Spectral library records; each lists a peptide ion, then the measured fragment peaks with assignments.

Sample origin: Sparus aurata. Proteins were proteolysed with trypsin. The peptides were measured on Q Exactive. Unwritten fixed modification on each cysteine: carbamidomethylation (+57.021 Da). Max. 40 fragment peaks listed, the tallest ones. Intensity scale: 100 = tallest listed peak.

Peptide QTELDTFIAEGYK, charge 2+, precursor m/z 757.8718
m/z 567.278 (I 100) <y5>
m/z 1043.509 (I 82) <y9>
m/z 928.474 (I 62) <y8>
m/z 748.867 (I 59) <p-H2O++>
m/z 147.113 (I 57) <y1>
m/z 1156.580 (I 52) <y10>
m/z 680.360 (I 50) <y6>
m/z 367.197 (I 50) <y3>
m/z 129.102 (I 43) <y1-H2O>
m/z 120.081 (I 42) <immonium F>
m/z 827.424 (I 36) <y7>
m/z 213.087 (I 35) <b2-NH3>
m/z 136.076 (I 33) <immonium Y>
m/z 684.366 (I 33)
m/z 324.118 (I 32)
m/z 212.103 (I 31) <b2-H2O>
m/z 1286.643 (I 26)
m/z 242.149 (I 23)
m/z 1187.560 (I 23) <b11-H2O>
m/z 171.113 (I 23)
m/z 310.177 (I 23) <y2>
m/z 1345.722 (I 21)
m/z 718.875 (I 20)
m/z 342.130 (I 20) <b3-NH3>
m/z 140.070 (I 20)
m/z 737.809 (I 19)
m/z 930.462 (I 19) <b8-H2O>
m/z 287.012 (I 19)
m/z 569.255 (I 18) <b5-H2O>
m/z 654.768 (I 18)
m/z 130.086 (I 18) <y1-NH3>
m/z 323.849 (I 18)
m/z 785.111 (I 17)
m/z 185.092 (I 17)
m/z 174.872 (I 17)
m/z 219.113 (I 17)
m/z 443.651 (I 16)
m/z 319.876 (I 16)
m/z 137.995 (I 15)
m/z 274.357 (I 15)
ID confidence: 99%

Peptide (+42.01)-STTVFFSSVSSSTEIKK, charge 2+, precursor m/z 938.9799
m/z 314.134 (I 100) <b3-H2O>
m/z 413.202 (I 97) <b4-H2O>
m/z 1446.743 (I 69) <y13>
m/z 1152.607 (I 54) <y11>
m/z 431.212 (I 52) <b4>
m/z 1299.676 (I 47) <y12>
m/z 296.123 (I 39)
m/z 332.144 (I 33) <b3>
m/z 578.281 (I 29) <b5>
m/z 879.476 (I 28) <y8>
m/z 1065.578 (I 21) <y10>
m/z 978.544 (I 11) <y9>
m/z 129.102 (I 11) <y1-H2O>
m/z 792.444 (I 10) <y7>
m/z 275.207 (I 10) <y2>
m/z 213.086 (I 9) <b2-H2O>
m/z 1545.810 (I 8) <y14>
m/z 705.412 (I 7) <y6>
m/z 278.113 (I 6)
m/z 147.112 (I 6) <y1>
m/z 725.350 (I 6) <b6>
m/z 388.290 (I 6) <y3>
m/z 195.076 (I 6)
m/z 1428.734 (I 5) <y13-H2O>
m/z 185.092 (I 5)
m/z 723.875 (I 5) <y13++>
m/z 167.081 (I 5)
m/z 395.191 (I 5)
m/z 345.211 (I 5)
m/z 267.148 (I 5)
m/z 814.421 (I 4)
m/z 286.139 (I 4)
m/z 1134.594 (I 4) <y11-H2O>
m/z 517.332 (I 4) <y4>
m/z 288.118 (I 4)
m/z 201.123 (I 4) <int TV>
m/z 173.128 (I 4) <int TV-CO>
m/z 242.186 (I 3) <int IK>
m/z 618.381 (I 3) <y5>
m/z 650.340 (I 3) <y12++>
ID confidence: 99%

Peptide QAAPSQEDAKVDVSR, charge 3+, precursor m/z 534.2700
m/z 129.102 (I 100)
m/z 575.314 (I 88) <y5>
m/z 666.334 (I 53) <y12++ iso1>
m/z 476.246 (I 50) <y4>
m/z 361.219 (I 48) <y3>
m/z 138.055 (I 47)
m/z 617.306 (I 46) <y11++>
m/z 665.832 (I 38) <y12++>
m/z 528.599 (I 37) <p-H2O+++ iso1>
m/z 219.079 (I 34)
m/z 155.081 (I 33)
m/z 848.454 (I 31)
m/z 528.264 (I 27) <p-H2O+++>
m/z 774.446 (I 25) <y7>
m/z 182.092 (I 24) <b2-H2O>
m/z 889.471 (I 24) <y8>
m/z 866.460 (I 24)
m/z 1018.516 (I 24) <y9>
m/z 253.129 (I 23) <b3-H2O>
m/z 565.277 (I 22) <b6-H2O>
m/z 387.727 (I 21) <y7++>
m/z 200.103 (I 21) <b2>
m/z 202.053 (I 20)
m/z 847.450 (I 20)
m/z 154.097 (I 19)
m/z 444.225 (I 19) <y12+++>
m/z 809.341 (I 19) <b8-H2O>
m/z 157.097 (I 18)
m/z 172.108 (I 18) <a2>
m/z 175.119 (I 18) <y1>
m/z 703.408 (I 17) <y6>
m/z 130.086 (I 17)
m/z 749.385 (I 17)
m/z 701.351 (I 16) <y13++>
m/z 609.302 (I 16)
m/z 748.381 (I 15)
m/z 557.218 (I 15) <int PSQED>
m/z 341.218 (I 13)
m/z 147.113 (I 13)
m/z 183.076 (I 13) <b2-NH3>
ID confidence: 99%

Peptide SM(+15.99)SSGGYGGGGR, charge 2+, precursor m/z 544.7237
m/z 86.097 (I 100)
m/z 854.370 (I 80) <y10>
m/z 154.049 (I 78)
m/z 235.073 (I 56) <b2>
m/z 129.102 (I 54)
m/z 249.125 (I 44)
m/z 767.340 (I 43) <y9>
m/z 680.308 (I 41) <y8>
m/z 138.054 (I 37)
m/z 84.081 (I 36)
m/z 84.045 (I 35)
m/z 175.118 (I 32) <y1>
m/z 102.055 (I 31)
m/z 357.672 (I 29)
m/z 143.081 (I 29)
m/z 101.071 (I 29)
m/z 403.203 (I 27) <y5>
m/z 171.076 (I 27) <b2-CH4SO>
m/z 126.055 (I 26)
m/z 87.055 (I 26)
m/z 147.112 (I 25)
m/z 714.337 (I 24)
m/z 200.037 (I 23)
m/z 136.039 (I 23)
m/z 623.284 (I 23) <y7>
m/z 130.086 (I 23)
m/z 282.888 (I 21)
m/z 785.808 (I 18)
m/z 442.015 (I 17)
m/z 204.086 (I 17)
m/z 157.097 (I 17)
m/z 228.133 (I 16)
m/z 512.724 (I 15) <p-CH4SO++>
m/z 196.449 (I 15)
m/z 144.329 (I 15)
m/z 186.076 (I 15)
m/z 92.614 (I 15)
m/z 110.502 (I 15)
m/z 87.310 (I 14)
m/z 240.133 (I 14)
ID confidence: 99%